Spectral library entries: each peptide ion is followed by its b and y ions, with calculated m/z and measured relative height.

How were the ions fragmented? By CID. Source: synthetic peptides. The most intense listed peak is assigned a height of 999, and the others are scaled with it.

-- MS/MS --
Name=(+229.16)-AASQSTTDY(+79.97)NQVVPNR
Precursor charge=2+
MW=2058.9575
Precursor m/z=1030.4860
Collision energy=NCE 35
ProductMz;INTENSITY;label
1885.853;50;b15+
1759.765;80;y15+
1688.728;120;y14+
1674.757;859;b13+
1575.689;310;b12+
1476.620;120;b11+
1473.637;190;y12+
1386.605;150;y11+
1348.562;70;b10+
1285.557;170;y10+
1234.519;60;b9+
1184.510;100;y9+
1069.483;699;y8+
991.489;999;b8+
876.462;90;b7+
826.453;80;y7+
775.415;130;b6+
712.410;100;y6+
674.367;170;b5+
587.335;270;b4+
584.352;100;y5+
485.283;350;y4+
459.276;100;b3+
386.215;769;y3+
372.244;130;b2+
301.207;50;b1+

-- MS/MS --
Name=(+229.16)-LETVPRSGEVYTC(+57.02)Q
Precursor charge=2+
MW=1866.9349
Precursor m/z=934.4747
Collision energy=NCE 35
ProductMz;INTENSITY;label
1721.873;20;b13+
1561.842;80;b12+
1525.695;280;y13+
1460.795;120;b11+
1396.653;500;y12+
1297.731;260;b10+
1295.605;140;y11+
1198.663;539;b9+
1196.536;799;y10+
1099.484;60;y9+
1069.620;80;b8+
1012.599;40;b7+
943.383;40;y8+
861.440;839;b13++
856.351;220;y7+
799.329;500;y6+
781.425;440;b12++
769.466;60;b5+
763.351;180;y13++
730.901;579;b11++
698.830;140;y12++
672.413;999;b4+
670.286;260;y5+
649.369;320;b10++
648.306;160;y11++
599.835;260;b9++
598.772;60;y10++
573.345;639;b3+
571.218;100;y4+
550.245;40;y9++
506.803;60;b7++
472.297;519;b2+
408.155;60;y3+
343.254;280;b1+
307.107;100;y2+

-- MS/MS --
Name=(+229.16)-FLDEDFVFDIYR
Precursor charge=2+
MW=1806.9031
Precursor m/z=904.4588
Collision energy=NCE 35
ProductMz;INTENSITY;label
1633.799;100;b11+
1470.735;110;b10+
1431.679;250;y11+
1357.651;839;b9+
1318.595;220;y10+
1242.624;110;b8+
1203.568;839;y9+
1095.556;260;b7+
1074.526;180;y8+
996.488;250;b6+
959.499;999;y7+
849.419;929;b5+
812.430;80;y6+
734.392;150;b4+
716.343;20;y11++
713.362;110;y5+
605.350;879;b3+
566.293;60;y4+
490.323;120;b2+
451.266;559;y3+
377.239;180;b1+
338.182;20;y2+

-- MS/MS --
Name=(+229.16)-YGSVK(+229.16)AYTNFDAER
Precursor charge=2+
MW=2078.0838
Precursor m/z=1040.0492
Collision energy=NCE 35
ProductMz;INTENSITY;label
1904.979;390;b13+
1775.937;30;b12+
1704.900;999;b11+
1686.865;300;y13+
1629.843;70;y12+
1589.873;90;b10+
1542.811;130;y11+
1443.743;300;y10+
1442.804;150;b9+
1328.761;90;b8+
1227.714;350;b7+
1086.485;340;y9+
1064.651;260;b6+
1015.448;400;y8+
993.613;559;b5+
952.993;529;b13++
888.472;290;b12++
852.953;380;b11++
852.385;799;y7+
843.936;360;y13++
815.425;100;y12++
795.440;110;b10++
771.909;90;y11++
751.337;170;y6+
722.375;250;y10++
721.906;170;b9++
664.884;100;b8++
637.294;130;y5+
636.355;140;b4+
614.361;80;b7++
537.287;230;b3+
508.228;20;y8++
490.226;60;y4+
450.255;80;b2+
393.234;80;b1+
375.199;529;y3+

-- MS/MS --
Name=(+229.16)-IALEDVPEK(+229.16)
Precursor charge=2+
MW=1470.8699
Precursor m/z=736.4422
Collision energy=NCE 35
ProductMz;INTENSITY;label
1129.630;240;y8+
1096.609;80;b8+
1058.593;120;y7+
967.566;10;b7+
945.509;150;y6+
870.513;450;b6+
816.466;180;y5+
771.445;999;b5+
701.440;799;y4+
656.418;210;b4+
602.371;819;y3+
527.375;170;b3+
505.318;30;y2+
414.291;210;b2+
376.276;220;y1+
343.254;190;b1+

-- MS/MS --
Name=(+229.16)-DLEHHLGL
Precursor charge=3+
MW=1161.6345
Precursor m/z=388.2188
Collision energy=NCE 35
ProductMz;INTENSITY;label
724.383;150;b4+
587.324;80;b3+
576.325;90;y5+
516.277;999;b7++
487.766;410;b6++
458.281;130;b2+
439.266;40;y4+
431.224;919;b5++
409.730;220;y7++
362.695;50;b4++
353.188;20;y6++
345.197;380;b1+
302.207;60;y3+
288.666;110;y5++
189.123;120;y2+
132.102;90;y1+

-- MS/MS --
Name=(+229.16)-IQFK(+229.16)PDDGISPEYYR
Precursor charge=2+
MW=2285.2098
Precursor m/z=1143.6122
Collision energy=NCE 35
ProductMz;INTENSITY;label
1815.911;20;y13+
1785.979;30;b12+
1668.843;20;y12+
1559.883;20;b10+
1472.851;40;b9+
1311.585;220;y11+
1302.746;699;b7+
1214.532;10;y10+
1187.719;320;b6+
1099.505;370;y9+
1056.556;50;b14++
984.479;999;y8+
975.639;310;b4+
975.025;20;b13++
972.489;60;y14++
908.459;40;y13++
893.493;20;b12++
834.925;10;y12++
814.373;60;y6+
780.445;10;b10++
727.341;60;y5+
651.877;20;b7++
618.381;30;b3+
501.246;70;y3+
471.313;50;b2+
343.254;20;b1+

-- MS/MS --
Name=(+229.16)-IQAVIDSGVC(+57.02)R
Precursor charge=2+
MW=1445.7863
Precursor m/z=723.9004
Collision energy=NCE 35
ProductMz;INTENSITY;label
1272.682;30;b10+
1112.651;70;b9+
1104.547;110;y10+
1013.583;50;b8+
976.488;90;y9+
956.561;30;b7+
905.451;80;y8+
869.529;799;b6+
806.383;80;y7+
754.502;80;b5+
693.298;70;y6+
641.418;160;b4+
578.271;999;y5+
542.350;110;b3+
491.239;20;y4+
471.313;120;b2+
434.218;10;y3+
343.254;110;b1+
335.150;20;y2+

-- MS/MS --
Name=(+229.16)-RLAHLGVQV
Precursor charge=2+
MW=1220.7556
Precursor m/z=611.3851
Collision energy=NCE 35
ProductMz;INTENSITY;label
976.625;190;b7+
877.557;50;b6+
836.499;40;y8+
820.535;90;b5+
723.415;30;y7+
707.451;220;b4+
652.378;70;y6+
570.393;100;b3+
552.846;999;b8++
515.319;50;y5+
499.355;30;b2+
488.816;649;b7++
439.282;380;b6++
410.771;210;b5++
402.235;40;y4+
386.271;50;b1+
354.229;90;b4++
345.213;50;y3+
246.145;40;y2+

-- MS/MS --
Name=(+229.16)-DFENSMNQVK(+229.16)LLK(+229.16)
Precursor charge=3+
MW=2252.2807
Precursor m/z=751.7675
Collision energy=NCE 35
ProductMz;INTENSITY;label
1300.872;50;y7+
1294.594;180;b9+
1195.525;240;b8+
1186.829;90;y6+
1067.467;240;b7+
1058.770;220;y5+
959.702;999;y4+
955.053;559;y12++
953.424;390;b6+
939.513;889;b12++
882.971;150;b11++
881.518;230;y11++
826.429;50;b10++
822.383;430;b5+
816.997;539;y10++
759.976;160;y9++
735.351;330;b4+
716.460;240;y8++
650.939;290;y7++
621.308;569;b3+
602.444;50;y3+
593.918;370;y6++
529.889;210;y5++
492.266;180;b2+
489.360;90;y2+
480.355;300;y4++
376.276;689;y1+
345.197;310;b1+
301.726;50;y3++